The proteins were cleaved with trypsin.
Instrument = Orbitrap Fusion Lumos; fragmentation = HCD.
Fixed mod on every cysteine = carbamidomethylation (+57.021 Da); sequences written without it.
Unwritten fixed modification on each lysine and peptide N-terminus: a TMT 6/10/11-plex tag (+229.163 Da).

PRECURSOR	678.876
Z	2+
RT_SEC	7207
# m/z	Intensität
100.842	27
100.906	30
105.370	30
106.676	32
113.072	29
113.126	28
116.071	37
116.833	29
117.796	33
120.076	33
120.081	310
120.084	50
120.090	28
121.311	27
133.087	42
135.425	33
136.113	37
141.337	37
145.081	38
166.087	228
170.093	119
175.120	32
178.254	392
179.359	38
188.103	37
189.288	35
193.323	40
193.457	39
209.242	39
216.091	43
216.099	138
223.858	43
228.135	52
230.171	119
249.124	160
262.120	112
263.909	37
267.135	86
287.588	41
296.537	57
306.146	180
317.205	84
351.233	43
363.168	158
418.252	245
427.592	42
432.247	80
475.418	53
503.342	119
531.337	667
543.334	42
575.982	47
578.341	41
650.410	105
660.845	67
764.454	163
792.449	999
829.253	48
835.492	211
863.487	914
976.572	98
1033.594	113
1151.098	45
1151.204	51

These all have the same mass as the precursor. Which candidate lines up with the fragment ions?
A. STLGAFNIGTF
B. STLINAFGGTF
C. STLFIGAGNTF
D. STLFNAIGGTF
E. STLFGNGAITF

Answer: D (STLFNAIGGTF). b and y ions matched in the spectrum: 6 for A, 7 for B, 6 for C, 9 for D and 5 for E.

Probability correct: 99%
Annotated peaks: imm. F (120.081); y1 (166.087); internal GGT (216.099); internal IGG (228.135); intact tag (230.171); y2-H2O (249.124); internal FN (262.120); y2 (267.135); y3-H2O (306.146); b1 (317.205); y4-H2O (363.168); b2 (418.252); a3 (503.342); b3 (531.337); a5 (764.454); b5 (792.449); a6 (835.492); b6 (863.487); b7 (976.572); b8 (1033.594)